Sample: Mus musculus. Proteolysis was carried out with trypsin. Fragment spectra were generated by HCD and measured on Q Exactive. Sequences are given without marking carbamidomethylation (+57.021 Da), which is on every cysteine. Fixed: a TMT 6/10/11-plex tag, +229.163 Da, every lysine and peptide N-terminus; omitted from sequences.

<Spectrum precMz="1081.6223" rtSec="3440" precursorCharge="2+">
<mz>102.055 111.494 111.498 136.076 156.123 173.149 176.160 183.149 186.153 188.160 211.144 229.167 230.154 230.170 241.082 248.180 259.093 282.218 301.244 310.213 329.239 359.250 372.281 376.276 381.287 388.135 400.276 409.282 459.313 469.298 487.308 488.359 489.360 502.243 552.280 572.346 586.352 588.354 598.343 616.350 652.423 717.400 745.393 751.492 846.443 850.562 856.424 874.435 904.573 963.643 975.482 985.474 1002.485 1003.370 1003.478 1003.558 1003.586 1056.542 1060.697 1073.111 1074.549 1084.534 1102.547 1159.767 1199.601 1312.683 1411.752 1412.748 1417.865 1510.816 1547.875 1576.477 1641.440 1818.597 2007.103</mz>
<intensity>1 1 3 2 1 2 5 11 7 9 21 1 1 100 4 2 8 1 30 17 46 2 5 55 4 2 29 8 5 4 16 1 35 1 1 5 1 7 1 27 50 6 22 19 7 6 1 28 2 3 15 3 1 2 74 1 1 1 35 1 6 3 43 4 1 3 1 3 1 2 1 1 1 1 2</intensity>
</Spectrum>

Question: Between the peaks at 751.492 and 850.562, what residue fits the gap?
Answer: The gap equals 99.070 and corresponds to valine (V), which has a residue mass of 99.068.

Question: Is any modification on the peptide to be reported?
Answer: No modifications to list.

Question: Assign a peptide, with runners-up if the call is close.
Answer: VASEEEEVPLVVYLK [0.99]

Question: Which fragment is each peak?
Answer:
- 230.170: tag ion
- 1003.478: b7
- 376.276: y1
- 652.423: y3
- 329.239: b1
- 1102.547: b8
- 1060.697: y7
- 489.360: y2
- 301.244: a1
- 400.276: b2
- 874.435: b6
- 616.350: b4
- 745.393: b5
- 211.144: internal PL
- 751.492: y4
- 310.213: internal VPL
- 487.308: b3
- 975.482: a7
- 183.149: internal PL-CO
- 409.282: internal VPLV
- 259.093: internal EE
- 588.354: a4
- 846.443: a6
- 717.400: a5
- 850.562: y5
- 1074.549: a8
- 372.281: a2
- 459.313: a3
- 572.346: internal PLVVY
- 241.082: internal EE-H2O
- 469.298: b3-H2O
- 1159.767: y8
- 1084.534: b8-H2O
- 963.643: y6
- 985.474: b7-H2O
- 1312.683: b10
- 359.250: y1-NH3
- 388.135: internal EEE
- 1510.816: b12
- 136.076: immonium Y
- 598.343: b4-H2O
- 1411.752: b11
- 1073.111: precursor-NH3(2+)
- 102.055: immonium E
- 1199.601: b9
- 856.424: b6-H2O

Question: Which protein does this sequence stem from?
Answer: Synaptopodin (Synpo, Q8CC35), residues 256 to 270.